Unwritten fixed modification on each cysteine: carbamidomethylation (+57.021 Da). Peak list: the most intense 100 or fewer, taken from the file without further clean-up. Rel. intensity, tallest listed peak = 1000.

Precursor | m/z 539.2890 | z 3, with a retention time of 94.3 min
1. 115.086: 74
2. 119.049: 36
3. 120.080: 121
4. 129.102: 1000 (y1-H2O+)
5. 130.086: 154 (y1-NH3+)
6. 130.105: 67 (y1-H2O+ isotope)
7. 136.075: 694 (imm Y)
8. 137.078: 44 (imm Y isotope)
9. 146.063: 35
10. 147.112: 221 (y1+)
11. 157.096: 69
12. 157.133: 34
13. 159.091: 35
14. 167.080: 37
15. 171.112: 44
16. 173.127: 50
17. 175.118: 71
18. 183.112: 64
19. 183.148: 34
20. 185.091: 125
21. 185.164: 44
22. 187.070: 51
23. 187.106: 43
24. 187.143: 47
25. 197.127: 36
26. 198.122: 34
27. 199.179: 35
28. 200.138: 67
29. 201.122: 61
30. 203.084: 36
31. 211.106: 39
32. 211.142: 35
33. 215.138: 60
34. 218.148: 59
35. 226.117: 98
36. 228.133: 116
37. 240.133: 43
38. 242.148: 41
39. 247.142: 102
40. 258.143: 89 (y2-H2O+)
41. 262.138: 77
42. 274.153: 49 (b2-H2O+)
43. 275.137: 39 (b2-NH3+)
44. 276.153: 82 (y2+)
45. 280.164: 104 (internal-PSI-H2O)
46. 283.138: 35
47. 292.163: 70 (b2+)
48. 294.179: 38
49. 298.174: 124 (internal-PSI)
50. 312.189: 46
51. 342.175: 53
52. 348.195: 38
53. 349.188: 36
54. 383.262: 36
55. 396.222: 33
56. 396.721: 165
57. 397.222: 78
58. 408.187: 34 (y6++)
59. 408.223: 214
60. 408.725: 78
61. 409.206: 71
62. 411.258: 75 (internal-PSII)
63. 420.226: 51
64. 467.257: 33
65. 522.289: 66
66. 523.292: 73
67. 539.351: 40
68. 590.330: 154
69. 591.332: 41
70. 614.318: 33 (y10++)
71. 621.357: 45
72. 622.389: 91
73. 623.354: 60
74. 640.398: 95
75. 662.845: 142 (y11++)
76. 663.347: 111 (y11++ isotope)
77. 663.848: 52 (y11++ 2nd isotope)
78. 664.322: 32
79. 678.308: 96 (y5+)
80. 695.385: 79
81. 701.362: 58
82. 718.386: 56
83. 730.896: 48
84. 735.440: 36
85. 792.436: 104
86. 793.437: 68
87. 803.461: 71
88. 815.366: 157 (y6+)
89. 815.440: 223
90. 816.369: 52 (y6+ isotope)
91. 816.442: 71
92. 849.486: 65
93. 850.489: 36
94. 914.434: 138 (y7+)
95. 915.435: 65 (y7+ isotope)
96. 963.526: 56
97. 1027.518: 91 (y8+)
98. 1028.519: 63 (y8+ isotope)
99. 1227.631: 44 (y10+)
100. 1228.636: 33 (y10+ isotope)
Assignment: KYPSIIVHCLEEK
Probability: 99%
Mass error: +0.7 ppm
Explained intensity: 46%
Cleavages seen: 8 of 12
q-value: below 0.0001
Source protein: 5'-3' exoribonuclease (XRN2, A0A671WZZ8)
Organism: Sparus aurata
Neutral mass: 1614.845 Da
Order not shown by the fragments: K1-Y2, S4-I5, C9-E11
Probable co-eluting peptide: LNNLVLFDK, charge 2, m/z 538.31; its peaks: 228.13 [b2+] | 262.14 [y2+] | 342.18 [b3+] | 409.21 [y3+] | 522.29 [y4+] | 621.36 [y5+]

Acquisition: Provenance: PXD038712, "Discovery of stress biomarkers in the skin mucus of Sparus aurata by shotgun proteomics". The sample material stems from Sparus aurata. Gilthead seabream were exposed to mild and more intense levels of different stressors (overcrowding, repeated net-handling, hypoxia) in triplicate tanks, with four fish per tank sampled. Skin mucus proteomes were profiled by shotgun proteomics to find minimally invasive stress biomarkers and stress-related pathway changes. Sample conditions: material: skin mucus; treatment: repeated net-handling. Digestion of the proteins employed trypsin. The instrument in this experiment was Q Exactive.